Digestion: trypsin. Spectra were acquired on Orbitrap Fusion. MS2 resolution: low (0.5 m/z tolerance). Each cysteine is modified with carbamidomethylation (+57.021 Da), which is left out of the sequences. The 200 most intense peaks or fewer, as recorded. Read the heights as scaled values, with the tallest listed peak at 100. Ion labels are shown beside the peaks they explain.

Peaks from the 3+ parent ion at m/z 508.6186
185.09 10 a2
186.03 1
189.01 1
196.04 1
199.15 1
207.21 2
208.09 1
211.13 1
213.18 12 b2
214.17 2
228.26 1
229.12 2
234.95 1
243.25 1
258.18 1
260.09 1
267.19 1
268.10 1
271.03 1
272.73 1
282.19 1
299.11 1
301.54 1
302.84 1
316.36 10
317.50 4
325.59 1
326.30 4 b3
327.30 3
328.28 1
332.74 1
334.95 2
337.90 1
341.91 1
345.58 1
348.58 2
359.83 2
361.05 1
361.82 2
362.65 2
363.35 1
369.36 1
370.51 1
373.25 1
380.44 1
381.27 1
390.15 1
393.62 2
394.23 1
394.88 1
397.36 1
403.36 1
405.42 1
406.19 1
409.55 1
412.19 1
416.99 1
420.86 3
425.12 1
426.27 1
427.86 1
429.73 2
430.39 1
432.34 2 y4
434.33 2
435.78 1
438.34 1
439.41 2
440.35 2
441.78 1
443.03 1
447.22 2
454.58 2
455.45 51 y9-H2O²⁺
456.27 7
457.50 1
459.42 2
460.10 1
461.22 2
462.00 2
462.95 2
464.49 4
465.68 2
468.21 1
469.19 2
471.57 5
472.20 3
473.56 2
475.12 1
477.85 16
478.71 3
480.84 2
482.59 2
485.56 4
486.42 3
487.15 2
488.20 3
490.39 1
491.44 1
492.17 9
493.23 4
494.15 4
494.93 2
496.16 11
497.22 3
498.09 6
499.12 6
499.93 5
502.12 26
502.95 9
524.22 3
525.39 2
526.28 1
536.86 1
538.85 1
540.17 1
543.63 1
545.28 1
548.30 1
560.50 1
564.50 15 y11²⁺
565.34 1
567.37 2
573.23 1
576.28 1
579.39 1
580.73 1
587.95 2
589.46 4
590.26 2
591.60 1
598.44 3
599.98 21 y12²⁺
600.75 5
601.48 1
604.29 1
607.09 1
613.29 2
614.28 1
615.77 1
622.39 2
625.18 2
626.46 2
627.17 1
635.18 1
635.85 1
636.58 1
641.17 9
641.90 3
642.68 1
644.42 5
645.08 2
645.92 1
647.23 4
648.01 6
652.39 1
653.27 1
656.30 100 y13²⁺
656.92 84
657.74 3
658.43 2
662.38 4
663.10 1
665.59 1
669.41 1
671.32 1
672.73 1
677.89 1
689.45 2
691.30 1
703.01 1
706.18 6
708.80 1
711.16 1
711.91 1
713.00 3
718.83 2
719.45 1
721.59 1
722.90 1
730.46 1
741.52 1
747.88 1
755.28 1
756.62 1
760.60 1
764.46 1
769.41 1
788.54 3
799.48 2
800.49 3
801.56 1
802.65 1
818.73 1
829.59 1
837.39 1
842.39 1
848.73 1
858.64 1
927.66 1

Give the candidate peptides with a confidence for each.
IVLATVSGDVHDIGK [very high, 99%]

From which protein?
Methionine synthase (PTZ04_04110, A0ABT5UKW4), residues 673 to 687; the same sequence is also encoded elsewhere (other genes: 2).